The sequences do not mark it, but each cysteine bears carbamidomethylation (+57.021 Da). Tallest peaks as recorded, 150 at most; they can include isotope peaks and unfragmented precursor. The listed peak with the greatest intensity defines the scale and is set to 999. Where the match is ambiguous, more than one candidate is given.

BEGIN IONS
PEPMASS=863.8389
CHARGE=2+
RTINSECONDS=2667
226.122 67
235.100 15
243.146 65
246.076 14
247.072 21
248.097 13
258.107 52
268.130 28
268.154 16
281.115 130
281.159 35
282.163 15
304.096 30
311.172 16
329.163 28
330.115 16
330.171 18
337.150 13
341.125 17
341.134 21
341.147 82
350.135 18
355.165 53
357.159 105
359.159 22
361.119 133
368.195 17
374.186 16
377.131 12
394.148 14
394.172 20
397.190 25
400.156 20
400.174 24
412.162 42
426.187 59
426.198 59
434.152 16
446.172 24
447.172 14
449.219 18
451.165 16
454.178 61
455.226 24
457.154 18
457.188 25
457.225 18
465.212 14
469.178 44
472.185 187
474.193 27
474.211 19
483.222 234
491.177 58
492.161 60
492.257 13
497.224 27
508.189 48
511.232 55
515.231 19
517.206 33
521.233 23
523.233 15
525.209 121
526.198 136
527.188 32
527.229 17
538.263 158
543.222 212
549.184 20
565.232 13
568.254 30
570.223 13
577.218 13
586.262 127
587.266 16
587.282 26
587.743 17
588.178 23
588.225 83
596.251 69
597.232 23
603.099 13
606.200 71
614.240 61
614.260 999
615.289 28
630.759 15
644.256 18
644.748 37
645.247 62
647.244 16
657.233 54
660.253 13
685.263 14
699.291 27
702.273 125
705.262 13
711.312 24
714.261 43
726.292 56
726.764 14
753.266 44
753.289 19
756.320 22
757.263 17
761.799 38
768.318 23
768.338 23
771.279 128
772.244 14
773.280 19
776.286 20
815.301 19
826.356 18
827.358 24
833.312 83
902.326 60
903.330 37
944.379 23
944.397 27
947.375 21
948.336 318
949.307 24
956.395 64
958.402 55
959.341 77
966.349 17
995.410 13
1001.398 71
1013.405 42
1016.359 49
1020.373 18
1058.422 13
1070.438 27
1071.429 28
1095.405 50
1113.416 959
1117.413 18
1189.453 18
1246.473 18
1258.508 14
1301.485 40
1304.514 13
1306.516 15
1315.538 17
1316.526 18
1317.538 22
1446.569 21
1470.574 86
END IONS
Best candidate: DAAPAGMPGGMGGMGGMDF
Chance of being right: 99%
Elemental formula: C70H107N19O24S4; Calculated mass: 1725.6619 Da; Bonds covered: 15 of 18; Source protein: Chaperonin GroEL (groEL, P0CB35); Taxon: Brucella abortus
Fragment ions: 281.115 [y2 +DF] | 412.162 [y3 +M] | 469.178 [y4 +G] | 526.198 [y5 +G] | 657.233 [y6 +M] | 714.261 [y7 +G] | 771.279 [y8 +G] | 902.326 [y9 +M] | 959.341 [y10 +G] | 1016.359 [y11 +G] | 1113.416 [y12 +P] | 1301.485 [y14 +GM] | 258.107 [b3 +DAA] | 355.165 [b4 +P] | 426.198 [b5 +A] | 483.222 [b6 +G] | 614.260 [b7 +M] | 711.312 [b8 +P] | 768.338 [b9 +G] | 956.395 [b11 +GM] | 1013.405 [b12 +G] | 1070.438 [b13 +G] | 1258.508 [b15 +MG] | 1315.538 [b16 +G] | 1446.569 [b17 +M] | 394.148 [y3-H2O] | 451.165 [y4-H2O] | 508.189 [y5-H2O] | 753.266 [y8-H2O] | 1095.405 [y12-H2O] | 337.150 [b4-H2O] | 465.212 [b6-H2O] | 596.251 [b7-H2O] | 995.410 [b12-H2O] | 455.226 [a6] | 586.262 [a7] | 247.072 [int(MD)] | 304.096 [int(GMD)] | 311.172 [int(AAPA)] | 357.159 [int(PAGM)] | 361.119 [int(GGMD)] | 377.131 [int(MGGM)] | 457.188 [int(PGGMGG)] | 511.232 [int(PAGMPG)] | 587.266 [a7 13C] | 903.330 [y9 13C]

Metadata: Organism of origin: Brucella abortus. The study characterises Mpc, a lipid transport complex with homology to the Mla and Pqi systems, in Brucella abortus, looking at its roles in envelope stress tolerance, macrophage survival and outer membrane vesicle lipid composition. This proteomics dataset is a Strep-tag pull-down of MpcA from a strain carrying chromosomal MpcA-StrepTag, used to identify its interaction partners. Conditions of this sample: material: cell lysate; extract: Strep-tag affinity pull-down of MpcA (MagStrep XT beads). For digestion, trypsin was used. Spectra from timsTOF Pro.